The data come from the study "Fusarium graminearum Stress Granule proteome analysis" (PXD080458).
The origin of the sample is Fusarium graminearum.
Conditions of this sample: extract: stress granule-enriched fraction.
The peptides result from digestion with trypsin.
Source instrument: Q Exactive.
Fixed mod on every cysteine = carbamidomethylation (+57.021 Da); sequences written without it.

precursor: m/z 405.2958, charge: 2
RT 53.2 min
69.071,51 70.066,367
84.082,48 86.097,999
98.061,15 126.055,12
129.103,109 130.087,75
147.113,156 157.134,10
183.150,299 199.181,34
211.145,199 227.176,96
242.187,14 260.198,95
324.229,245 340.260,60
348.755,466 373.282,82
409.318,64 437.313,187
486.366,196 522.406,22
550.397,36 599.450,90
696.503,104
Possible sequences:
1. IPILLLK - almost certain
Modifications: none | Molecular formula: C41H76N8O8 | Intensity explained: 98% | Bond coverage: 6 of 6 | From protein: Tetrapyrrole biosynthesis uroporphyrinogen III synthase domain-containing protein (FUG_LOCUS356387, A0A2H3GIJ2) | Organism: Gibberella zeae | Precursor neutral mass: 808.577 Da
Matched peaks: 70.066 [immonium P] | 84.082 [immonium K-NH3] | 86.097 [immonium L/I] | 129.103 [y1-H2O] | 130.087 [y1-NH3] | 147.113 [y1] | 183.150 [a2] | 199.181 [IL-CO internal] | 211.145 [b2] | 227.176 [IL internal] | 242.187 [y2-H2O] | 260.198 [y2] | 324.229 [b3] | 340.260 [ILL internal] | 348.755 [y6++] | 373.282 [y3] | 409.318 [a4] | 437.313 [b4] | 486.366 [y4] | 522.406 [a5] | 550.397 [b5] | 599.450 [y5] | 696.503 [y6]